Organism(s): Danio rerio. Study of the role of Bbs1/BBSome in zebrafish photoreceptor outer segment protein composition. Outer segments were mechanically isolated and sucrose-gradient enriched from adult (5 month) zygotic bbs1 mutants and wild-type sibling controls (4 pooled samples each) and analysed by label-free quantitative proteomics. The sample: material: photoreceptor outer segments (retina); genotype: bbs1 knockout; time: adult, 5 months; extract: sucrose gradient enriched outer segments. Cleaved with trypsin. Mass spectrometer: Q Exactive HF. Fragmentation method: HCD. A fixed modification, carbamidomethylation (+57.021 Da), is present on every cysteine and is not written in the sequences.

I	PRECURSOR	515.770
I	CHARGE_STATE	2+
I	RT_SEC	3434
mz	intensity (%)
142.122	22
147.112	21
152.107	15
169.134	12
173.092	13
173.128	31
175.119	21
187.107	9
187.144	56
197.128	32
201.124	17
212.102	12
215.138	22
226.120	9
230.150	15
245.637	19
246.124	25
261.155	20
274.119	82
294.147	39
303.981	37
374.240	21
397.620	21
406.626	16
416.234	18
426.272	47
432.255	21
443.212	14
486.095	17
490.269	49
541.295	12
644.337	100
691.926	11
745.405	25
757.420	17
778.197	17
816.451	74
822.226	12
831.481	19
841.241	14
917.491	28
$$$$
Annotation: 175.119 (y1), 432.255 (y4), 644.337 (y6), 757.420 (y7), 274.119 (b2), 246.124 (a2)
Proposed peptides:
1. SWIPDGTVR 0.95
Modified residues: none
Elemental formula: C46H71N13O14
Calculated mass: 1029.5243 Da
Matched intensity: 24%
Bond coverage: 4 of 8
Protein's organism: Danio rerio
Observed mass: 1029.525 Da
Order taken from the database: S1-W2, P4-D5, G6-V8